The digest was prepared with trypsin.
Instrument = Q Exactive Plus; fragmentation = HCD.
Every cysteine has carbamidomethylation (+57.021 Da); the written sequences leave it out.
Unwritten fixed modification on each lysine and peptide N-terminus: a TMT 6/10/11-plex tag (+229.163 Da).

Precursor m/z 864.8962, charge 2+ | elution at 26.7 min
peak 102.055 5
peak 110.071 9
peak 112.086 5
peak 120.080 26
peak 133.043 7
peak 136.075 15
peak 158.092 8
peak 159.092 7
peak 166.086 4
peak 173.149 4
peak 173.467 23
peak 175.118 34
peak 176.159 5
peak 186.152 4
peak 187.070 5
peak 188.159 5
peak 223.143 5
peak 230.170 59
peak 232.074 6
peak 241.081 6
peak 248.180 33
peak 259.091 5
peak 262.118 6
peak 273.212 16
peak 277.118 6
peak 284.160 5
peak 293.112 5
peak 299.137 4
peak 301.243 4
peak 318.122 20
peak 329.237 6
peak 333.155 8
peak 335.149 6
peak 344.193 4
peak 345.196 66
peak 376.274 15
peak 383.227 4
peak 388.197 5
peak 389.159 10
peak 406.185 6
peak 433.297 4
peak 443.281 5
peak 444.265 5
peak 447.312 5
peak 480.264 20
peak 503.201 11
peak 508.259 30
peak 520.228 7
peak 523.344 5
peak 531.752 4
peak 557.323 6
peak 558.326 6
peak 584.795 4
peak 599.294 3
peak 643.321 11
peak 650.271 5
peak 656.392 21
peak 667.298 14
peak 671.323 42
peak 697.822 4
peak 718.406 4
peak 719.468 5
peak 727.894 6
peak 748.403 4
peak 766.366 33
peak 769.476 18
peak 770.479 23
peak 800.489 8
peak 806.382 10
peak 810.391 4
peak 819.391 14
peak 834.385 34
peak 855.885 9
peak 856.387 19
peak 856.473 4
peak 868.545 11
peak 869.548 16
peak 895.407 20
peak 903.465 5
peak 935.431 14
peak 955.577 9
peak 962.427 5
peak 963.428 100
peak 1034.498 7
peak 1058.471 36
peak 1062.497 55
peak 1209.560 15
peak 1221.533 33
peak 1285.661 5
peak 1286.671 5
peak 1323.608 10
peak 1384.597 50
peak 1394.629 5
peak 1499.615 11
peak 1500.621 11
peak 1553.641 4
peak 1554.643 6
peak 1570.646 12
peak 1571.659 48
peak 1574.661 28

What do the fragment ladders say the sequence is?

The 2+ precursor ion, m/z 864.8962, has neutral mass 1727.778 Da.

y-ion ladder, read starting at the C-terminus, from H2O plus a proton (19.018):
y1 175.118: +156.100 = R
y2 335.149: +160.031 = C(+57.02)
y3 406.185: +71.036 = A
y4 520.228: +114.043 = N
y5 667.298: +147.070 = F
y6 766.366: +99.068 = V
y7 895.407: +129.041 = E
y8 1058.471: +163.064 = Y
y9 1221.533: +163.062 = Y
y10 1384.597: +163.064 = Y
Intact peptide (MH+) less the final y ion: 344.19 = D with the terminal +229.16

The b ladder begins at 1.007 (a proton) and is read from the N-terminus:
b1 345.196: +344.189 = D with the terminal +229.16
b2 508.259: +163.063 = Y
b3 671.323: +163.064 = Y
b4 834.385: +163.062 = Y
b5 963.428: +129.043 = E
b6 1062.497: +99.069 = V
b7 1209.560: +147.063 = F
b8 1323.608: +114.048 = N
From the end of the b ladder to the whole peptide (MH+, less water): 387.17 = a gap that this step does not resolve

Answer: the peptide is DYYYEVFNACR, with calculated mass 1727.782 Da.

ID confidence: 99%
Fragment ions:
963.428	b5
345.196	b1
230.170	cleaved tag
1062.497	b6
1384.597	y10
671.323	b3
1058.471	y8
175.118	y1
834.385	b4
766.366	y6
1221.533	y9
508.259	b2
120.080	imm F
318.122	y2-NH3
895.407	y7
480.264	a2
856.387	prec-NH3 2+
1209.560	b7
136.075	imm Y
667.298	y5
935.431	a5
643.321	a3
503.201	y4-NH3
389.159	y3-NH3
1323.608	b8
855.885	prec-H2O 2+
333.155	internal FNA
158.092	y1-NH3
520.228	y4
1034.498	a6
133.043	imm C(cam)
335.149	y2
262.118	internal FN
406.185	y3
232.074	internal AC
102.055	imm E
293.112	internal YE
650.271	y5-NH3
112.086	imm R-NH3